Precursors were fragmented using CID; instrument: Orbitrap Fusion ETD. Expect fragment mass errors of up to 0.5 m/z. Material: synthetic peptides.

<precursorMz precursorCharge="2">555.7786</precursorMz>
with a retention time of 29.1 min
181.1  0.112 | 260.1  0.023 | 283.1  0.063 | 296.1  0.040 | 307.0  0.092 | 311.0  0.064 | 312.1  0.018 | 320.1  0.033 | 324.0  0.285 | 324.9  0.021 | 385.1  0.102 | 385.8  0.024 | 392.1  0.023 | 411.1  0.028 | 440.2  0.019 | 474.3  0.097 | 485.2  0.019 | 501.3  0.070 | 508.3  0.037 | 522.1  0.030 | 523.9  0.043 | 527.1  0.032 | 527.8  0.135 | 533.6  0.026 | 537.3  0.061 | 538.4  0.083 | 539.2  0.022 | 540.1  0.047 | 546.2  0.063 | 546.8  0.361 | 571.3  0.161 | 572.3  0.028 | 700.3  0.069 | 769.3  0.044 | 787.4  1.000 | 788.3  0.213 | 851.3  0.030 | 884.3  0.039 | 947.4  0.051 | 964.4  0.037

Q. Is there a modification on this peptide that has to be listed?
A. Yes. Modification(s): carbamidomethylation on C2.

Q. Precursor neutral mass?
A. Neutral mass = 2 × (m/z − 1.00728) = 1109.543 Da.

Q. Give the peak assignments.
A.
mz,ion
260.1,y2
296.1,a2
307.0,b2-17
324.0,b2
385.1,y7-18^2
411.1,b3
474.3,y4
522.1,b4-18
540.1,b4
546.8,precursor-18^2
571.3,y5
572.3,y5 isotope
700.3,y6
769.3,y7-18
787.4,y7
788.3,y7 isotope
851.3,b7
947.4,y8
964.4,b8

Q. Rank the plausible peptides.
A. YC[+57.0215]SEPTLLK
Confidence in the match: secure
Could also be: nothing close

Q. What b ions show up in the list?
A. b2, b3, b4, b7 and b8.

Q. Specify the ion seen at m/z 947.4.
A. The annotation at m/z 947.4 is y8, which stands for the last 8 residues (CSEPTLLK), charge 1+.

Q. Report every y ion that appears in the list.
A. y2, y4, y5, y6, y7 and y8.